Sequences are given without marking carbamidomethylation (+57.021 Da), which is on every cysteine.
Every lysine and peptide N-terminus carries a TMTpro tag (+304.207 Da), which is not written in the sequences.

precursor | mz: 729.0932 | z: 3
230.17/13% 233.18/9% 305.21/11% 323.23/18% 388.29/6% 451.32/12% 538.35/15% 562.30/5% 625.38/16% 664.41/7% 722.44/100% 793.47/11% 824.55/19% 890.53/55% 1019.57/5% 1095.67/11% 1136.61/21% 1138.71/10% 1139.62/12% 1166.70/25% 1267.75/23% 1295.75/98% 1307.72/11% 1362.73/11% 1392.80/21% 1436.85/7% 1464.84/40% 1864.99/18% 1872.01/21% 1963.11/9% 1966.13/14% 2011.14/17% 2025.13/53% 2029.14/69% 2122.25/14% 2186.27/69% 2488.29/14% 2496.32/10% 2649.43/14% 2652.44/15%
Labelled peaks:
ion	m/z
y1 +K	451.32
y2 +S	538.35
y3 +S	625.38
y4 +P	722.44
y5 +A	793.47
y6 +P	890.53
y7 +E	1019.57
b2 +SK	824.55
b5 +PSS	1095.67
b6 +A	1166.70
b7 +E	1295.75
b8 +P	1392.80
a6	1138.71
a7	1267.75
intact tag	305.21
Suggested sequence: SKPSSAEPAPSSK 0.99
Modifications: only the fixed ones; Molecular formula: C77[13C]21H164N18[15N]6O30; Theoretical neutral mass: 2184.2572 Da; Intensity explained: 46%; Bonds covered: 9 of 12; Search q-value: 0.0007; Source protein: Brain abundant, membrane attached signal protein 1 (Basp1, A0ABK0LPS0); Location: 167-179; Taxon: Rattus norvegicus

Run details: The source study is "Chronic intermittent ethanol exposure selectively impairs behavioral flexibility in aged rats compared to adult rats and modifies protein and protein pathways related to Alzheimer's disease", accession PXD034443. The origin of the sample is Rattus norvegicus. Sample conditions: material: hippocampus; time: aged (70 weeks old at start); tmt mix: ethanol gavage and water gavage rats; fraction: 8. Digested with trypsin. Source instrument: Q Exactive HF.